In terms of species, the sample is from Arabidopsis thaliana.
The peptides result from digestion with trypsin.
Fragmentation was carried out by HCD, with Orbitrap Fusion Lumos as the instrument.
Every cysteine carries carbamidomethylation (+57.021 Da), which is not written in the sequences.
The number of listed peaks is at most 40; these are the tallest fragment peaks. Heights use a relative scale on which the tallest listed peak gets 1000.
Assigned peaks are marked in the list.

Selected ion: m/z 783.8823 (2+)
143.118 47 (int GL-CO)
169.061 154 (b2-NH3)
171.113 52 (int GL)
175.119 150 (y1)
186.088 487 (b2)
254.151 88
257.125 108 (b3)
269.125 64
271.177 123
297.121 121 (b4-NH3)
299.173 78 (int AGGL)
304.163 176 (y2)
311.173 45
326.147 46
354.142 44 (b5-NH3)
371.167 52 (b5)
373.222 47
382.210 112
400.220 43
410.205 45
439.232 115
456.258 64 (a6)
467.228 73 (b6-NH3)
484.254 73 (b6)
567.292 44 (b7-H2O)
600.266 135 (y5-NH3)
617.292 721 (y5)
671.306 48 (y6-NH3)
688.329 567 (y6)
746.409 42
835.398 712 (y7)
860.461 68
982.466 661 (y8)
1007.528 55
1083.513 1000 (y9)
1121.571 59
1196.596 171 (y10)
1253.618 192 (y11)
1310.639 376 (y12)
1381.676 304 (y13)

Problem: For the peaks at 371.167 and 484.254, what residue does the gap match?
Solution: The peaks are 113.087 apart, matching leucine or isoleucine (L/I) with residue mass 113.084.

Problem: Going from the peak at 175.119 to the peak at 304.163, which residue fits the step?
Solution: For a gap of 129.044, the match is glutamate (E), with residue mass 129.043.

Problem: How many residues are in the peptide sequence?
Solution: 15 residues in total.

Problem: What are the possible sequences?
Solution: GQAGGLTFFAPSEER
Confidence in the match: 0.99
Also possible: none

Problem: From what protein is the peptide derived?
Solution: ATP-dependent zinc metalloprotease FTSH 5, chloroplastic (FTSH5, Q9FH02), residues 538 to 552 (shared; other genes: 5).

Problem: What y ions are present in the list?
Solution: y1, y2, y5, y6, y7, y8, y9, y10, y11, y12 and y13.

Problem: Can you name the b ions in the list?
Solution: b2, b3, b5 and b6.

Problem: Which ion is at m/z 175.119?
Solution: The m/z 175.119 peak is y1, meaning the last residue (R), charge 1+.